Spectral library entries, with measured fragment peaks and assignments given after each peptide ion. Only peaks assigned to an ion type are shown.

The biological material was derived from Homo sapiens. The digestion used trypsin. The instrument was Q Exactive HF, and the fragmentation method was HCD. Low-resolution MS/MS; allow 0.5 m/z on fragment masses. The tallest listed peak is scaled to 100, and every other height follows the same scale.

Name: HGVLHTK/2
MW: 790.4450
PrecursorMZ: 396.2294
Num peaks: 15
129.1 70 y1-H2O
147.1 46 y1
195.0 60 b2
230.1 23 y2-H2O
248.1 44 y2
266.1 10 a3
276.2 32 b3-H2O
294.2 68 b3
385.2 16 y3
407.2 100 b4
408.2 19 b4 M+1
526.2 7 b5-H2O
544.2 15 b5
636.4 21 y6-H2O
654.4 16 y6
P(correct): 99%

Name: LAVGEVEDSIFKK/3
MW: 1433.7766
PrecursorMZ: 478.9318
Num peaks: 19
120.2 14 imm(F)
129.2 59 y1-H2O
147.1 55 y1
157.1 100 a2
185.1 62 b2
275.3 27 y2
276.2 40 b6-H2O++
407.2 18 b8++
422.3 52 y3
434.0 13 y7++
483.4 17 y8++
576.4 34 y10++
622.4 28 y5
737.4 34 y6
866.4 65 y7
867.4 26 y7 M+1
965.5 40 y8
1151.6 51 y10
1152.6 26 y10 M+1
P(correct): 99%

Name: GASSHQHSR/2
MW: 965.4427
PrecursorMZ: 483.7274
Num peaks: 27
129.2 33 b2
157.1 9 y1-H2O
175.1 30 y1
198.1 14 b3-H2O
216.2 12 b3
244.1 9 y2-H2O
262.1 29 y2
264.2 7 y4++
332.8 67 y5++
376.3 36 y6++
382.2 17 y3-NH3
399.2 74 y3
400.2 13 y3 M+1
420.0 31 y7++
422.2 20 b5-H2O
440.2 19 b5
455.3 26 y8++
509.3 20 y4-H2O
527.3 100 y4
528.2 22 y4 M+1
568.2 9 b6
664.3 47 y5
665.2 15 y5 M+1
751.4 38 y6
752.3 11 y6 M+1
838.3 36 y7
839.4 15 y7 M+1
P(correct): 99%

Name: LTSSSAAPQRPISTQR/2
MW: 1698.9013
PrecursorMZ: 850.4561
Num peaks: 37
157.1 5 y1-H2O
175.1 37 y1
187.2 11 a2
197.2 9 b2-H2O
215.1 6 b2
284.1 18 b3-H2O
286.1 8 y2-NH3
303.3 5 y2
371.2 5 b4-H2O
404.2 9 y3
458.3 6 b5-H2O
491.3 5 y4
529.2 7 b6-H2O
541.9 20 y9++
577.4 14 y10++
590.4 3 a7
604.5 3 y5
701.4 52 y6
702.4 5 y6 M+1
794.0 10 y15++
840.6 8 y7-NH3
841.8 65 prec-H2O++
999.5 12 b10
1065.5 100 y9-NH3
1066.6 27 y9-NH3 M+1
1082.6 8 y9
1136.6 25 y10-NH3
1137.6 16 y10-NH3 M+1
1207.7 12 y11-NH3
1208.7 6 y11-NH3 M+1
1294.8 13 y12-NH3
1296.6 4 b13
1369.8 4 a14
1381.8 13 y13-NH3
1397.9 4 b14
1497.8 7 a15
1525.8 5 b15
P(correct): 99%

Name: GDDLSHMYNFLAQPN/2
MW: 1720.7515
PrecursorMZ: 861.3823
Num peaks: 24
133.0 17 y1
136.1 9 imm(Y)
173.1 5 b2
213.1 19 y2-NH3
230.1 100 y2
288.2 5 b3
340.2 8 y3-H2O
597.3 11 a6
607.1 11 b6-H2O
625.3 12 b6
626.3 6 b6 M+1
738.3 8 b7-H2O
756.3 15 b7
757.2 8 b7 M+1
919.3 9 b8
920.3 5 b8 M+1
1033.4 14 b9
1034.4 8 b9 M+1
1152.5 5 a10
1163.5 4 b10-NH3
1180.4 12 b10
1181.4 8 b10 M+1
1293.6 5 b11
1364.6 4 b12
P(correct): 99%